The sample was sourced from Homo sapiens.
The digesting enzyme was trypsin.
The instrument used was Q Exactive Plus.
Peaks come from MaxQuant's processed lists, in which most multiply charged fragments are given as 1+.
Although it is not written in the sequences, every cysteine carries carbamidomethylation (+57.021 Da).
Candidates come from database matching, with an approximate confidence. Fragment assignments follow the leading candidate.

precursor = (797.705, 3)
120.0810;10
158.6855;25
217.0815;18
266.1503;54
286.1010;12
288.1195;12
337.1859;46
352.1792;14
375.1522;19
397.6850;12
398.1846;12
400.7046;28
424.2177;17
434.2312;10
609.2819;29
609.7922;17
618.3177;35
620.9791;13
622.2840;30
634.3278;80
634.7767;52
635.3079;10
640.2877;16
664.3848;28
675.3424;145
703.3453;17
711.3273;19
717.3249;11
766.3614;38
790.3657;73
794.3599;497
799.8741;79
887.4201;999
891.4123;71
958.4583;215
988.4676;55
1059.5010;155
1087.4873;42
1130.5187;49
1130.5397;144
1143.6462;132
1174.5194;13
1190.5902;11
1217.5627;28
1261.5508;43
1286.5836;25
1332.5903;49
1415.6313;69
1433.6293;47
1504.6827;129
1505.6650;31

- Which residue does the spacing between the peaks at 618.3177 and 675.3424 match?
  Observed 57.0247, residue mass 57.0215, matched to glycine (G).

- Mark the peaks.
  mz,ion
434.2312,y(4)
618.3177,y(6) +PS
675.3424,y(7) +G
790.3657,y(8) +D
887.4201,y(9) +P
958.4583,y(10) +A
1087.4873,y(11) +E
1174.5194,y(12) +S
1261.5508,y(13) +S
1332.5903,y(14) +A
634.3278,b(6)
794.3599,b(7) +C
397.6850,b(7)^2
891.4123,b(8) +P
988.4676,b(9) +P
1059.5010,b(10) +A
1130.5397,b(11) +A
1217.5627,b(12) +S
609.2819,b(12)^2
1433.6293,b(14) +SE
717.3249,b(14)^2
1504.6827,b(15) +A
622.2840,y(13)-H2O^2
1286.5836,b(13)-H2O
1415.6313,b(14)-H2O
766.3614,a(7)
217.0815,internal SE
266.1503,internal PPA
288.1195,internal SEA
337.1859,internal PPAA
375.1522,internal ASSE
424.2177,internal PPAAS
120.0810,F immonium

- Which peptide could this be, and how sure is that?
  * RASTAFCPPAASSEAPDGPSSTAR, 0.99